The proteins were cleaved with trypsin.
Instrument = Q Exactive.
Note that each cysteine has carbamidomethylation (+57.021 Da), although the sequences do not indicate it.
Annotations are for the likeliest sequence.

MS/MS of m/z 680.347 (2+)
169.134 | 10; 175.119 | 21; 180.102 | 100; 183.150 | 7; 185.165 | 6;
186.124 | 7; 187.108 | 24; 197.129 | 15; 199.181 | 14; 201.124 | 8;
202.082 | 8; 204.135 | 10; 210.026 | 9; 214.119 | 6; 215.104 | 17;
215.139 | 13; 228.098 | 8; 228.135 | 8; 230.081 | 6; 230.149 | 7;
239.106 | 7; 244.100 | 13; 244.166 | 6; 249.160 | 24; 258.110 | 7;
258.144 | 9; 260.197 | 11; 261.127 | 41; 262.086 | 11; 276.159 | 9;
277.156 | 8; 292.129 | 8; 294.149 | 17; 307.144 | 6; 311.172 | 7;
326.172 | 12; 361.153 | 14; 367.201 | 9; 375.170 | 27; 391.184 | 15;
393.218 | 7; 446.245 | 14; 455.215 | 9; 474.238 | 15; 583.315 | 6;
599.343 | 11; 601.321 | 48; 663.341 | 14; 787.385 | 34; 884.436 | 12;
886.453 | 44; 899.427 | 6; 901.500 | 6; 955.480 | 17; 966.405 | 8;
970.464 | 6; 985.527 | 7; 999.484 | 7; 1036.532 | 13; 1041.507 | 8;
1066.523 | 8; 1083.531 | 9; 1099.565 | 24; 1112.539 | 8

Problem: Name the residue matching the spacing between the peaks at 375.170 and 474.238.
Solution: Delta = 99.068; match: valine (V) (residue mass 99.068).

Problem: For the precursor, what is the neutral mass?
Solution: M = (m/z − 1.00728) × 2 = 1358.679 Da.

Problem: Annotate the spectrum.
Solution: 601.32 y5+, 886.45 y8+, 261.13 b2+, 787.39 y7+, 375.17 b3+, 1099.57 y10+, 197.13 b2-CH4SO+, 391.18 y3+, 474.24 b4+, 446.25 a4+, 361.15 internal-M[Oxidation]NV, 326.17 internal-PID, 276.16 y2+, 258.14 y2-H2O+, 455.22 internal-EPID, 1066.52 b10-H2O+, 985.53 y9+, 311.17 b3-CH4SO+, 583.32 y5-H2O+

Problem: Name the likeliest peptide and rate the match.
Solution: IM[Oxidation]NVVGEPIDEK
Certainty: 99%

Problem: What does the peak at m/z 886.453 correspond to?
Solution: m/z 886.453 is due to y8+, that is, the last 8 residues (VGEPIDEK), charge 1+.

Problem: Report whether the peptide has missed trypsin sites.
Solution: No missed sites.

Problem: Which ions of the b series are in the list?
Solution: b2, b3 and b4.

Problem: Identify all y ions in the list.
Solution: y2, y3, y5, y7, y8, y9 and y10.